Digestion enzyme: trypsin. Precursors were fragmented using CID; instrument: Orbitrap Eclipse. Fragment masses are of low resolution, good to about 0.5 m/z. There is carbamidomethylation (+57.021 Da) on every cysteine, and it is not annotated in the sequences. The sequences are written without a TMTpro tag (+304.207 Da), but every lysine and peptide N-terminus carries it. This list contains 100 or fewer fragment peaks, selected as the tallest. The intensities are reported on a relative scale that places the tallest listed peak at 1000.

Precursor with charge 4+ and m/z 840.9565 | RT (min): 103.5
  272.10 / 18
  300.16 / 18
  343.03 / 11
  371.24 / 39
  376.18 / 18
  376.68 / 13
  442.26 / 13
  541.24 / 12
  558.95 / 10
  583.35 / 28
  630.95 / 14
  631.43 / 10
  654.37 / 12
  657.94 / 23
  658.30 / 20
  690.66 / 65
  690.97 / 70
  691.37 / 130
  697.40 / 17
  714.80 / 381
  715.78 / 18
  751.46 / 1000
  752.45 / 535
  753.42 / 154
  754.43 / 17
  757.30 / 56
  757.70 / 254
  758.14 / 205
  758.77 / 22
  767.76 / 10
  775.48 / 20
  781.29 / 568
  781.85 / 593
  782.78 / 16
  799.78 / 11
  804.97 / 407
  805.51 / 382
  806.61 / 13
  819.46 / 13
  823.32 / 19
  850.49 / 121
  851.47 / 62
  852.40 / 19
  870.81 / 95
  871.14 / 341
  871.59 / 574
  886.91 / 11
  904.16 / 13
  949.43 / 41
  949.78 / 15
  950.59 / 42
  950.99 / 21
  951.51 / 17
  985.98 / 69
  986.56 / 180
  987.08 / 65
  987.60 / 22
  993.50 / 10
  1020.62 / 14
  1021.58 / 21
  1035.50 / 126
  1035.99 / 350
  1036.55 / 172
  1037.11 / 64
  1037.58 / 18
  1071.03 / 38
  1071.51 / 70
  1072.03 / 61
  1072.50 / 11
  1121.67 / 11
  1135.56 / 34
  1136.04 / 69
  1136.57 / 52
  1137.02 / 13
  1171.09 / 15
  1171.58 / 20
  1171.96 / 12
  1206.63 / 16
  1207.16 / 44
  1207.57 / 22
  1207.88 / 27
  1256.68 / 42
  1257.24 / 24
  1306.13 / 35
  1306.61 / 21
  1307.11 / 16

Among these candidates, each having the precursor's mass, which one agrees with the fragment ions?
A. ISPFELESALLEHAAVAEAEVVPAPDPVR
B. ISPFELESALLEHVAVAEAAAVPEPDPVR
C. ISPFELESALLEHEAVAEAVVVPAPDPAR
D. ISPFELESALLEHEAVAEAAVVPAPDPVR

Result: D, ISPFELESALLEHEAVAEAAVVPAPDPVR.

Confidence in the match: 99%
Peaks accounted for:
* 751.46 = y7
* 871.59 = y25+++
* 752.45 = y7 iso1
* 1035.99 = b16++
* 850.49 = y8
* 851.47 = y8 iso1
* 950.59 = b14++
* 949.43 = y9
* 371.24 = y3
* 1071.03 = b17++
* 1135.56 = b18++
* 583.35 = y5
* 1207.57 = b8
* 1306.61 = y25++